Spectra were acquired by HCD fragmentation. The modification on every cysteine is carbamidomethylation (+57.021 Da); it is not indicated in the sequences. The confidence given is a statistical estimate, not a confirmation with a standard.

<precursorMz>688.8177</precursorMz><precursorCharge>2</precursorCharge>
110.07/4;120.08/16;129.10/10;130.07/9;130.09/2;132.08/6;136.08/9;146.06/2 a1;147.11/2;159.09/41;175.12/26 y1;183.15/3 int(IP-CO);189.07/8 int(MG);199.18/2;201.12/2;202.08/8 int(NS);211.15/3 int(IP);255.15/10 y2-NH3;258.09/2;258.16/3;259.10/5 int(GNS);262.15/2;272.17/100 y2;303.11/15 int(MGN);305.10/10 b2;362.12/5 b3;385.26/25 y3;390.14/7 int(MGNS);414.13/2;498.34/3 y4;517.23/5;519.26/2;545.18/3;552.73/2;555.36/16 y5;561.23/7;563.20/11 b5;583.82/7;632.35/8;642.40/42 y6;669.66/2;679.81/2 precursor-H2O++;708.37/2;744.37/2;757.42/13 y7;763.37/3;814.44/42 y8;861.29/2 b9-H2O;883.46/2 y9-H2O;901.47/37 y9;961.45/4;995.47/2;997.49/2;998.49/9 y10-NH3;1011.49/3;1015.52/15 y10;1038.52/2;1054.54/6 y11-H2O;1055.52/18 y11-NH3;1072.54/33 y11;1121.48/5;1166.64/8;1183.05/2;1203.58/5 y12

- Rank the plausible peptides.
    [Acetyl]-MMGNSGDSGLIPR (90%)

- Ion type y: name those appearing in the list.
  y1, y2, y3, y4, y5, y6, y7, y8, y9, y10, y11 and y12.

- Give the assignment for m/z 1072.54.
  At m/z 1072.54 the ion is y11, which denotes the last 11 residues (GNSGDSGLIPR), charge 1+.

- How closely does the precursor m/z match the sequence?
  Against the calculated m/z of 688.8185, the error is -1.1 ppm.